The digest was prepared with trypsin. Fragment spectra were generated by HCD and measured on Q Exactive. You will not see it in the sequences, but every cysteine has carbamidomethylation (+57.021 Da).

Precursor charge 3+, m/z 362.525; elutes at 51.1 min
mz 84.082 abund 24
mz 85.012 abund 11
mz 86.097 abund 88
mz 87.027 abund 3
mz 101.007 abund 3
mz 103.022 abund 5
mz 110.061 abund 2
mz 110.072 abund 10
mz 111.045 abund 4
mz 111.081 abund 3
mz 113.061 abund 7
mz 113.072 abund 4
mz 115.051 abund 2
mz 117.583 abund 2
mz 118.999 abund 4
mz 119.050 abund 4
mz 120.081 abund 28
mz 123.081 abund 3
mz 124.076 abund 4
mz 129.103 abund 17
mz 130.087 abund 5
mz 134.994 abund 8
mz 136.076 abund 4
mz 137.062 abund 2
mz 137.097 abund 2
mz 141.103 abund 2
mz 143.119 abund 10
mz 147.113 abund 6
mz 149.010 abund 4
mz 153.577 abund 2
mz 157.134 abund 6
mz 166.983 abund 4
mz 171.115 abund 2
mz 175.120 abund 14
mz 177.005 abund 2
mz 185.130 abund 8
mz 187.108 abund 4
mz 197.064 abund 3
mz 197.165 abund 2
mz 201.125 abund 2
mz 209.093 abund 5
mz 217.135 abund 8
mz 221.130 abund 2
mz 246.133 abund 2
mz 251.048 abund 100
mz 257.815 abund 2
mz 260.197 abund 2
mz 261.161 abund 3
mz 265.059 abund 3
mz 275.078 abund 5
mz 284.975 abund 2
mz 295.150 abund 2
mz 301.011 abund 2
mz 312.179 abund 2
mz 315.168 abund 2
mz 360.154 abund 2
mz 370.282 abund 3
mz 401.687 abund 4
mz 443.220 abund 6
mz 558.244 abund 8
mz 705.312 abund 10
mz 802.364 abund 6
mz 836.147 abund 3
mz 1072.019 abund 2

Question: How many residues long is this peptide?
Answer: Length: 9 residues.

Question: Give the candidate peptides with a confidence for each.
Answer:
1. IAVPFDMHR 99%

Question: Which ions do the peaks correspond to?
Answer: imm(L/I) (86.097), imm(F) (120.081), y1 (175.120), y5 (705.312), imm(H) (110.072), y4 (558.244), b2 (185.130), y3 (443.220), a2 (157.134), y6 (802.364), y6 2+ (401.687), y2 (312.179), internal-PFD (360.154), y2-NH3 (295.150)

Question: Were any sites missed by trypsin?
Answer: The peptide contains none.

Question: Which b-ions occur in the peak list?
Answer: b2.

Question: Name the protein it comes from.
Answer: Methyltransferase (kustc1090, Q1PX75, Kuenenia stuttgartiensis), residues 212 to 220 (other genes whose proteins hold it: 1).

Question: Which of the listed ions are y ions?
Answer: y1, y2, y3, y4, y5 and y6.